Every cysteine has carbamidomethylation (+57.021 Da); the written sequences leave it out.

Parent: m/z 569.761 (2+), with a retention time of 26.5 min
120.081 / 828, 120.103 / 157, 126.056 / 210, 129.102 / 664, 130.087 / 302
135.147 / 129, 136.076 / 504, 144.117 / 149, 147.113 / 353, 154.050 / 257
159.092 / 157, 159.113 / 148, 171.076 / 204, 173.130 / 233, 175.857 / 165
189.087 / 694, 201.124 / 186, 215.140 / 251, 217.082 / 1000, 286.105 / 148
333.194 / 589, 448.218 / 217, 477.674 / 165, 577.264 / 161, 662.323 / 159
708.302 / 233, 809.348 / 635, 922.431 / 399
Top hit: SELTMEDWK (confidence 99%)
PTMs: none; Chemical formula: C49H75N11O18S; Backbone bonds with an ion: 7 of 8; Neutral mass: 1137.507 Da
Marked peaks: {"b2": 217.082, "a2": 189.087, "y1-H2O": 129.102, "y6": 809.348, "y2": 333.194, "y7": 922.431, "y1": 147.113, "y1-NH3": 130.087, "int. LT": 215.140, "y5": 708.302, "y3": 448.218, "y4": 577.264, "Imm-W": 159.092}

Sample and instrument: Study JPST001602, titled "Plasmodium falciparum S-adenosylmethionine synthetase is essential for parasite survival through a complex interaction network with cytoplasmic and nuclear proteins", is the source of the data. The protease used was trypsin. Precursors were fragmented using HCD.